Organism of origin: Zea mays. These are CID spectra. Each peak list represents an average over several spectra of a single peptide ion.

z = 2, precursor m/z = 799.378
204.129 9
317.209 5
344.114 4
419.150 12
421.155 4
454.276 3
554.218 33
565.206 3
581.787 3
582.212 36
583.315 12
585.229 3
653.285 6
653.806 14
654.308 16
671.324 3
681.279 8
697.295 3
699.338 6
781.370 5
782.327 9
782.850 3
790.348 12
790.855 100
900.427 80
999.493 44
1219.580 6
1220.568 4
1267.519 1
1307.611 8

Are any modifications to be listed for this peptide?
No.

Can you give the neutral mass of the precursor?
From (m/z − 1.00728) × 2 we get 1596.741 Da.

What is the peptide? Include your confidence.
* QYSGYVTTDEHLGK: 0.99

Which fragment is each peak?
204.129	y2
317.209	y3
419.150	b4-NH3
454.276	y4
581.787	y10(2+)
582.212	b5-NH3
583.315	y5
653.806	y12(2+)
654.308	y12(2+) 13C
681.279	b6-NH3
781.370	b7-H2O
782.327	b7-NH3
790.348	p-H2O(2+)
790.855	p-NH3(2+)
900.427	b8
999.493	y9
1219.580	y11
1220.568	y11 13C

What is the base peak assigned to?
That peak, m/z 790.855, is p-NH3(2+): the whole peptide after loss of ammonia.

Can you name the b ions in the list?
b8.

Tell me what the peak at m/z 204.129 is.
It is y2 at m/z 204.129: the last 2 residues (GK), charge 1+.

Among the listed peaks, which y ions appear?
y2, y3, y4, y5, y9, y10, y11 and y12.